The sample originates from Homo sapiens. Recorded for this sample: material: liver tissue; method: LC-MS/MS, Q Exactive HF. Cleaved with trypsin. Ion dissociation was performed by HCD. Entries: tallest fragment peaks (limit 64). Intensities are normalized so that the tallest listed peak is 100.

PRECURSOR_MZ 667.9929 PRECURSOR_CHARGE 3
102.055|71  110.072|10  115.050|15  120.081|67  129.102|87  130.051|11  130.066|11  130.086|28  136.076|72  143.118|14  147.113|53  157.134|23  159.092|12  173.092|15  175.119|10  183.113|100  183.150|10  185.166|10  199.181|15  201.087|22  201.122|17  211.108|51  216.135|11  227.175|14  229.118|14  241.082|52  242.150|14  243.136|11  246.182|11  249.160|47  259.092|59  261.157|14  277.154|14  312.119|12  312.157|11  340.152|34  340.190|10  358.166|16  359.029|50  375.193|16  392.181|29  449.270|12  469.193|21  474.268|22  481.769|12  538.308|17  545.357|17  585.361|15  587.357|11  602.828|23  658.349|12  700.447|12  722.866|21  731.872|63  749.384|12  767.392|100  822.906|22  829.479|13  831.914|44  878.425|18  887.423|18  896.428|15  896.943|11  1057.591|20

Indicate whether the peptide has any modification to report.
Yes, it carries cyclisation to pyroglutamate on the N-terminus.

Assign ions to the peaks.
- y1 +K, 147.113
- y4 +SSK, 449.270
- y8 2+, 481.769
- y9 2+ +I, 538.308
- y10 2+ +E, 602.828
- y12 2+ +EE, 731.872
- y13 2+ +A, 767.392
- y14 2+ +E, 831.914
- y15 2+ +E, 896.428
- b2 +[-17.0265]-QV, 211.108
- b3 +E, 340.152
- b4 +E, 469.193
- y1-H2O, 129.102
- y1-NH3, 130.086
- y4-H2O 2+, 216.135
- y7-H2O, 829.479
- y9-H2O, 1057.591
- y11-H2O 2+, 658.349
- y12-H2O 2+, 722.866
- y14-H2O 2+, 822.906
- y15-H2O 2+, 887.423
- a2, 183.113
- a3, 312.157
- EA-CO internal, 173.092
- EA internal, 201.087
- VE-CO internal, 201.122
- VE internal, 229.118
- EE-H2O internal, 241.082
- EI internal, 243.136
- EE internal, 259.092
- imm. E, 102.055

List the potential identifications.
[-17.0265]-QVEEAEEEIDRLESSKK [0.99]